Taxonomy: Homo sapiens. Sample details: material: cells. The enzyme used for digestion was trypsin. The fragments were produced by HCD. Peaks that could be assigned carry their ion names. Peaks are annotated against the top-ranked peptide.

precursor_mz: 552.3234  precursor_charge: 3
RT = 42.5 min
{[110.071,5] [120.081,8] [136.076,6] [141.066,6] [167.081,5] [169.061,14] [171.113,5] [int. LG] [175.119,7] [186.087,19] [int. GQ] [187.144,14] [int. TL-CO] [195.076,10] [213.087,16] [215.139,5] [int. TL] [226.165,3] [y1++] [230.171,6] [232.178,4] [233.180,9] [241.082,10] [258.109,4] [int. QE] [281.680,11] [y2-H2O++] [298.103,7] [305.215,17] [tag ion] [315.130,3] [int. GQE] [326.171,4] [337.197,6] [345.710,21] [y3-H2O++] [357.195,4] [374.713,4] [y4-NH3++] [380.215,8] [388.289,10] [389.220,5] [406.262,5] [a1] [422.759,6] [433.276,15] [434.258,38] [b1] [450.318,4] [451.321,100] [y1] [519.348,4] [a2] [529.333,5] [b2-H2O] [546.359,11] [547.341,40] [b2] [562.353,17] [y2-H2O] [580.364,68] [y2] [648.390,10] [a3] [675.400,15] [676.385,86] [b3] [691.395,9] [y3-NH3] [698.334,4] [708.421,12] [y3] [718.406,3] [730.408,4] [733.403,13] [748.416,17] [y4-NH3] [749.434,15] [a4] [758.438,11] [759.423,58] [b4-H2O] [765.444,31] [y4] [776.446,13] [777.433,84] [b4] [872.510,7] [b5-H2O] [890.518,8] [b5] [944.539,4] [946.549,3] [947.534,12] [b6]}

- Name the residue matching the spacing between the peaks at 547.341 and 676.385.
  gap=129.044; residue=glutamate (E); residue mass=129.043

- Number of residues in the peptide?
  It has 9 residues.

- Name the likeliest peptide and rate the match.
  * (tmtpro)-Q(deam)LETLGQEK(tmtpro) (99%)

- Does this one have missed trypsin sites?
  There are none.

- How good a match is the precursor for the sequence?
  +3.0 ppm, based on a calculated m/z of 552.3218.

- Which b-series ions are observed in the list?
  b1, b2, b3, b4, b5 and b6.

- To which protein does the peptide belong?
  Keratin, type II cytoskeletal 8 (KRT8, P05787), residues 150 to 158.